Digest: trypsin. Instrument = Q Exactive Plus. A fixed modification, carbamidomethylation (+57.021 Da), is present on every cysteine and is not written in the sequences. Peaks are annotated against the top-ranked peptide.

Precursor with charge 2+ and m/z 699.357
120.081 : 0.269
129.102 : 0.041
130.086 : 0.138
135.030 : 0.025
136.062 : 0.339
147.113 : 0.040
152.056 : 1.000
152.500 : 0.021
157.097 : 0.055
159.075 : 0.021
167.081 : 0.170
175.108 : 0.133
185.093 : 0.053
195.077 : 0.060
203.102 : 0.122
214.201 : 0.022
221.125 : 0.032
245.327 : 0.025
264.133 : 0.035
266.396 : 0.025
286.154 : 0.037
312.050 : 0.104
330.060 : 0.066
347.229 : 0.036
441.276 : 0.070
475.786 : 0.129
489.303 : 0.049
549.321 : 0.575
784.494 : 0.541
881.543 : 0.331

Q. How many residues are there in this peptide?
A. 13 amino acid residues.

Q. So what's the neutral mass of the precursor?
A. It is 1396.699 Da, since (m/z − 1.00728) × 2 gives that value.

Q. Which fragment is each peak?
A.
147.11: y1
347.23: y3
489.30: y5
784.49: y8
881.54: y9
441.28: y9++
203.10: b2
129.10: y1-H2O
130.09: y1-NH3
475.79: y10-H3PO4++
549.32: y11-H3PO4++
185.09: b2-H2O
175.11: a2
120.08: imm F

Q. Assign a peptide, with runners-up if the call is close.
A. TTFS[+79.9663]PPVVAATVK
P(correct): 0.99
Other contenders: none found

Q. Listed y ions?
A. y1, y3, y5, y8 and y9.